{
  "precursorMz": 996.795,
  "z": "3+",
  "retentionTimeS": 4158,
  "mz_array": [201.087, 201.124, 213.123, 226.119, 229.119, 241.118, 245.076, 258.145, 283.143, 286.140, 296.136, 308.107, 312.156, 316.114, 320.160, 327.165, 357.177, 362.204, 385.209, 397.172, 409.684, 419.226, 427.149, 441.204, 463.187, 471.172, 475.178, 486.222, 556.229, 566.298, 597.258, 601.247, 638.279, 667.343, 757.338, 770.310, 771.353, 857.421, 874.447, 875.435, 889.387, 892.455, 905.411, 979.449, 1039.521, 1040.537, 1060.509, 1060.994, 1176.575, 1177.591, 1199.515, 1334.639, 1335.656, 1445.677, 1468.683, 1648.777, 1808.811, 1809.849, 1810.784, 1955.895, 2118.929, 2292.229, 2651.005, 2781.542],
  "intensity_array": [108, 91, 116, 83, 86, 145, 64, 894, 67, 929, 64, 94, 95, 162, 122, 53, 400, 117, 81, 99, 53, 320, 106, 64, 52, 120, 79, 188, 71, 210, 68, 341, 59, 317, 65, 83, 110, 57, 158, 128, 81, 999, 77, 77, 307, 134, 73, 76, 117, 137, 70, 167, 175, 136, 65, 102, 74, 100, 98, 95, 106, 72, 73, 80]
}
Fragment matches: no assignments
Rank 1: unknown
Measured neutral mass: 2987.363 Da

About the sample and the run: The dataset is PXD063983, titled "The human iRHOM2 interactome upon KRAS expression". The sample derives from Homo sapiens. Experimental condition: material: cells (anti-HA immunoprecipitate); genotype: empty vector; treatment: GFP control; medium: DMEM high glucose with 10% FBS; extract: anti-HA pull-down, on-bead tryptic digest. The protease here was trypsin. Recorded with HCD fragmentation (instrument: Q Exactive).